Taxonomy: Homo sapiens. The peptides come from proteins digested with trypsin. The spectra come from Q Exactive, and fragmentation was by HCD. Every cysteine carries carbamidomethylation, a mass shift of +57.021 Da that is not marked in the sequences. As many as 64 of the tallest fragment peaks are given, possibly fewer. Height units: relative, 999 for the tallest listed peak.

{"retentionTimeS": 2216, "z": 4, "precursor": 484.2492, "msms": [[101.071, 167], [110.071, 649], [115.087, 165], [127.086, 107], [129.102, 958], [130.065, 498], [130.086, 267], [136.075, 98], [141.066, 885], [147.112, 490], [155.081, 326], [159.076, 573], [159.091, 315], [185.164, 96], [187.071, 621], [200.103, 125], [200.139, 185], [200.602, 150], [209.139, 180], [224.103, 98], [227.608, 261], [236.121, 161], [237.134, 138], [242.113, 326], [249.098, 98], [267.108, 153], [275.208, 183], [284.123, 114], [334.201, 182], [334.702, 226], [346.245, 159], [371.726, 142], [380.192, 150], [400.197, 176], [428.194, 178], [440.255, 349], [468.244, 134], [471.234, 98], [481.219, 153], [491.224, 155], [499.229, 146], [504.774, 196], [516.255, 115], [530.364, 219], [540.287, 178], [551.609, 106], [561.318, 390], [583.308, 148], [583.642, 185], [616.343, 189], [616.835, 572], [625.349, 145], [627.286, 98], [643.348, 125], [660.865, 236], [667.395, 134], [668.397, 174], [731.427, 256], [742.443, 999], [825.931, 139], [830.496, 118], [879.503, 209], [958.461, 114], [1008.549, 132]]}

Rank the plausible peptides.
ADPGSWAQLEHPDALAKK [firm]

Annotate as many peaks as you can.
101.071: Imm-Q | 110.071: Imm-H | 127.086: PG-CO internal | 129.102: y1-H2O | 130.086: y1-NH3 | 147.112: y1 | 155.081: PG internal | 159.076: a2 | 159.091: Imm-W | 187.071: b2 | 200.103: AQ internal | 200.139: AK internal | 224.103: PGS-H2O internal | 242.113: PGS internal | 249.098: EH-H2O internal | 267.108: EH internal | 275.208: y2 | 284.123: b3 | 346.245: y3 | 371.726: y7++ | 380.192: LEH internal | 428.194: PGSW internal | 440.255: y8++ | 468.244: PDALA internal | 499.229: PGSWA internal | 504.774: y9++ | 530.364: y5 | 561.318: y10++ | 583.308: y16+++ | 583.642: y16+++ isotope | 616.343: y11-H2O++ | 616.835: y11-NH3++ | 625.349: y11++ | 627.286: PGSWAQ internal | 660.865: y12++ | 742.443: y7 | 825.931: y15++ | 879.503: y8 | 1008.549: y9

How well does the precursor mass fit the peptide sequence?
The mass error is -0.9 ppm, as the calculated m/z is 484.2496.

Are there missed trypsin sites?
1 found, after K17.

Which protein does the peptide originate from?
Integrin beta-1-binding protein 2 (ITGB1BP2, Q9UKP3), residues 295 to 312.

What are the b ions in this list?
b2 and b3.